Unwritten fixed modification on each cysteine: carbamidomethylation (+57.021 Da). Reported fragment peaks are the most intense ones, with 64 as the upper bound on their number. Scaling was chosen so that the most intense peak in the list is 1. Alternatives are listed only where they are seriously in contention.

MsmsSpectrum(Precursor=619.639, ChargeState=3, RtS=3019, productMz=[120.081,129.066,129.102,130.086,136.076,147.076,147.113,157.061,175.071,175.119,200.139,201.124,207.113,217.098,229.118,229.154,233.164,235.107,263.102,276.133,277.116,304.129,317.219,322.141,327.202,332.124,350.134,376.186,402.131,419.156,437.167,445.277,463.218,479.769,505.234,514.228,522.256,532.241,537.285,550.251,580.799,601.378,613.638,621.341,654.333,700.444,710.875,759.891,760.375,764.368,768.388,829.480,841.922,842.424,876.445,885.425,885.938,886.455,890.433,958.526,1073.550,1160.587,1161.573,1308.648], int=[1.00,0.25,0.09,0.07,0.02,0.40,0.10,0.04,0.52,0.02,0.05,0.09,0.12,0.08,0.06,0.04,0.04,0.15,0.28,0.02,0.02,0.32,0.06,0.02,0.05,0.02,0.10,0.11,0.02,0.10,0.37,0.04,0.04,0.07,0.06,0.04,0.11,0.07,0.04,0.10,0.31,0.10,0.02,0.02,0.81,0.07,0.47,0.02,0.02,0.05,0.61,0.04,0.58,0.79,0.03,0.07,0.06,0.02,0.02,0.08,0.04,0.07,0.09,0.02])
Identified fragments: 147.11 y1 +K; 317.22 y3 +GL; 445.28 y4 +Q; 601.38 y5 +R; 700.44 y6 +V; 829.48 y7 +E; 958.53 y8 +E; 479.77 y8++; 1073.55 y9 +D; 537.29 y9++; 1160.59 y10 +S; 580.80 y10++; 654.33 y11++ +F; 710.88 y12++ +I; 768.39 y13++ +D; 841.92 y14++ +F; 175.07 b2 +SS; 322.14 b3 +F; 437.17 b4 +D; 550.25 b5 +I; 129.10 y1-H2O; 130.09 y1-NH3; 157.06 b2-H2O; 304.13 b3-H2O; 419.16 b4-H2O; 532.24 b5-H2O; 147.08 a2; 522.26 a5; 613.64 prec-H2O+++; 201.12 internal DI-CO; 207.11 internal SF-CO; 217.10 internal SF-H2O; 229.12 internal DI; 235.11 internal SF; 263.10 internal FD; 332.12 internal SFD-H2O; 350.13 internal SFD; 376.19 internal FDI; 463.22 internal SFDI; 120.08 imm(F); 842.42 y14++ M+1
Likeliest peptide: SSFDIFSDEEVRQGLK 0.99
Modified residues: none
Intensity explained: 89%
Backbone bonds with an ion: 13 of 15
Protein: Glutaredoxin-3 (GLRX3, O76003)
Residues: 177-192
Species: Homo sapiens
Neutral mass: 1855.895 Da
Stretches of unproven order: G14-L15

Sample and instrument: The sample analysed here came from Homo sapiens. MS2 fragmentation method: HCD.